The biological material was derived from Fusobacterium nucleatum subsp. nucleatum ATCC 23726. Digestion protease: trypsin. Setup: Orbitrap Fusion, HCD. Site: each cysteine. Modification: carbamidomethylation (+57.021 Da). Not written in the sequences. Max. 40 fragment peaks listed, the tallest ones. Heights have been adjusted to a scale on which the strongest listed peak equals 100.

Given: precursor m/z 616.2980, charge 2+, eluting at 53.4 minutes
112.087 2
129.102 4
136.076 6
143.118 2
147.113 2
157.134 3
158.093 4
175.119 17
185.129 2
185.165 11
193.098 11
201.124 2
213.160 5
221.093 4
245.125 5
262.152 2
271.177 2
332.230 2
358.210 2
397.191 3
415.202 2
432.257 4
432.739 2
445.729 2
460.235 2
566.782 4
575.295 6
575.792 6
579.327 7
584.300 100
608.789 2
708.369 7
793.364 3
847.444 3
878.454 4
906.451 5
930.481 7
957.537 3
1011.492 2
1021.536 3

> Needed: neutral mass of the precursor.
Mass (neutral) 1230.581 Da, computed as (m/z − 1.00728) × 2.

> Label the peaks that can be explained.
ion	m/z
y1	175.119
y2	262.152
y4	432.257
y5	579.327
y6	708.369
y7++	432.739
b2	221.093
y1-NH3	158.093
y2-NH3	245.125
y3-NH3	358.210
y7-NH3	847.444
b4-CH4SO	460.235
b7-CH4SO	793.364
b8-CH4SO	906.451
a2	193.098
parent-CH4SO++	584.300
Imm-R-NH3	112.087
Imm-Y	136.076

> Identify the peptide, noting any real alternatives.
  GYM(ox)REFGISR [firm]

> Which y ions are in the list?
y1, y2, y4, y5, y6 and y7.